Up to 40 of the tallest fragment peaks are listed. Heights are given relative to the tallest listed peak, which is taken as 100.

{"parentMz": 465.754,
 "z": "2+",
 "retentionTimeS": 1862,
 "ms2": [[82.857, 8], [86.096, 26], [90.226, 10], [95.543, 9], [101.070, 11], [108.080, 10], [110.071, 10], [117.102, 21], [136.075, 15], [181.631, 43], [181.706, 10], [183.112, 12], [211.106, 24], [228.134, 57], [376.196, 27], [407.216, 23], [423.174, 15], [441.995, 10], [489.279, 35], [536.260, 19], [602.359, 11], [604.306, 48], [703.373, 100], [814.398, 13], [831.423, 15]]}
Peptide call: VQVDISGGR - 99%
Modified residues: none; Elemental formula: C38H67N13O14; Matched intensity: 63%; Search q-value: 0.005; Stretches of unproven order: V1-Q2, S6-R9
Ion assignments: 86.096 -> immonium L/I | 101.070 -> immonium Q | 211.106 -> b2-NH3+ | 228.134 -> b2+ | 376.196 -> y4+ | 407.216 -> y8-H2O++ | 489.279 -> y5+ | 604.306 -> y6+ | 703.373 -> y7+ | 814.398 -> y8-NH3+

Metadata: Species: Arabidopsis thaliana. Sample conditions: genotype: DCS2 overexpression (YFP tag); treatment: immunoprecipitation bait DCS2 (YFP tag). The protein sample was treated with trypsin for digestion. Setup: Orbitrap Fusion, HCD.